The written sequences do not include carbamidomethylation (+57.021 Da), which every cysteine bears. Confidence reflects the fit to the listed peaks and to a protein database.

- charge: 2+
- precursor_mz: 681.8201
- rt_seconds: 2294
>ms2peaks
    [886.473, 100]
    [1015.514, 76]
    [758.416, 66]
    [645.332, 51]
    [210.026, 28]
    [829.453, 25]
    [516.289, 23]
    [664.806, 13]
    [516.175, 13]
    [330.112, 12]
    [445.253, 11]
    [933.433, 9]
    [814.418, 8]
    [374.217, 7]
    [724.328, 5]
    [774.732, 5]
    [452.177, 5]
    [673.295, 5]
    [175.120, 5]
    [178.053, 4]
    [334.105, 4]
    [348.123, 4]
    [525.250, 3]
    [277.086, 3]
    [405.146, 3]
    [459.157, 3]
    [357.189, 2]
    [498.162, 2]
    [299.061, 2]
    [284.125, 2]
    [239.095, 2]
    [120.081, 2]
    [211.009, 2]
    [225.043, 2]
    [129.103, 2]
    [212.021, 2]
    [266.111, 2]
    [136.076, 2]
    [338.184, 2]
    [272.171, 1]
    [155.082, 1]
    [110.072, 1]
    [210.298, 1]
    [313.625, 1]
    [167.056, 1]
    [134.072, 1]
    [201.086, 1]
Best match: EAM(ox)EGALEAAAQR (prob. 99%)
Calculated mass: 1361.6245 Da | Observed mass: 1361.626 Da
Peak labels: y1 (175.120) | b2 (201.086) | int(M(ox)E) (277.086) | b3-CH4SO (284.125) | b3-H2O (330.112) | int(M(ox)EG) (334.105) | b3 (348.123) | y3-NH3 (357.189) | y3 (374.217) | int(AM(ox)EG) (405.146) | y4 (445.253) | b4-H2O (459.157) | b5-H2O (516.175) | y5 (516.289) | y6 (645.332) | y7 (758.416) | y8 (829.453) | y9 (886.473) | y10 (1015.514)

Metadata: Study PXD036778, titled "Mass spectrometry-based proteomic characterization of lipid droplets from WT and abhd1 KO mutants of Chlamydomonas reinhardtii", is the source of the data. The sample originates from Chlamydomonas reinhardtii. Sample conditions: material: isolated lipid droplets; treatment: nitrogen starvation; genotype: abhd1-2 knockout. Proteins were subjected to digestion with trypsin. Instrument | Q Exactive HF.